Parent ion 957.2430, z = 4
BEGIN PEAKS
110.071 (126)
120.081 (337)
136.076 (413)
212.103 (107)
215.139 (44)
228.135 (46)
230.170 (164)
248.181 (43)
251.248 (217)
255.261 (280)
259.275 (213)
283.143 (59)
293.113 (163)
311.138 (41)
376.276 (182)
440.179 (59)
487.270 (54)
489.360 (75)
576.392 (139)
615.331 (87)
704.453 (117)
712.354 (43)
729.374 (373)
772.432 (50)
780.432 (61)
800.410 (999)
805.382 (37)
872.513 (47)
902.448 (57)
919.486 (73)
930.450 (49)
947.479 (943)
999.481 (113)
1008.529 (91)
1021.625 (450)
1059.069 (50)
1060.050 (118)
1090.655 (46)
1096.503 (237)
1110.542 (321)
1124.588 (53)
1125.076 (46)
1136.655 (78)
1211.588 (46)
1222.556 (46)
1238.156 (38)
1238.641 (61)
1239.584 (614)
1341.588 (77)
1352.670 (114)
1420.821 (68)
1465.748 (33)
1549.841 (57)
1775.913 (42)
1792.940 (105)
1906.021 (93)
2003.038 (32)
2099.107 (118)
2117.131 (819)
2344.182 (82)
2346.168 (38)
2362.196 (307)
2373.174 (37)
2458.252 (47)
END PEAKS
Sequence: [+229.1629]-EQQNAFYEILNMPNLNEEQRNGFIQSLK[+229.1629] (very high, 98%)
Formula: C163[13C]8H267N43[15N]2O52S
Share of listed intensity explained: 62%
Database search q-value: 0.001
Species: Staphylococcus aureus
Order not shown by the fragments: E1-Q2, N11-N21, G22-I24
Fragment matches: 800.410 = b(5), 947.479 = b(6), 1239.584 = b(8), 1021.625 = y(7), 136.076 = imm(Y), 729.374 = b(4), 120.081 = imm(F), 1110.542 = b(7), 376.276 = y(1), 230.170 = whole tag, 293.113 = YE internal, 576.392 = y(3), 2099.107 = y(16)-NH3, 704.453 = y(4), 1352.670 = b(9), 212.103 = PN internal, 615.331 = b(3), 2344.182 = y(18)-NH3, 489.360 = y(2), 919.486 = a(6), 440.179 = FYE internal, 283.143 = FY-CO internal, 487.270 = b(2), 930.450 = b(6)-NH3, 1211.588 = a(8), 228.135 = LN internal, 1222.556 = b(8)-NH3, 712.354 = b(4)-NH3, 311.138 = FY internal, 1465.748 = b(10)

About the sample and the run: The origin of the sample is Mus musculus. The peptides result from digestion with trypsin. Instrument of acquisition: Orbitrap Exploris 480.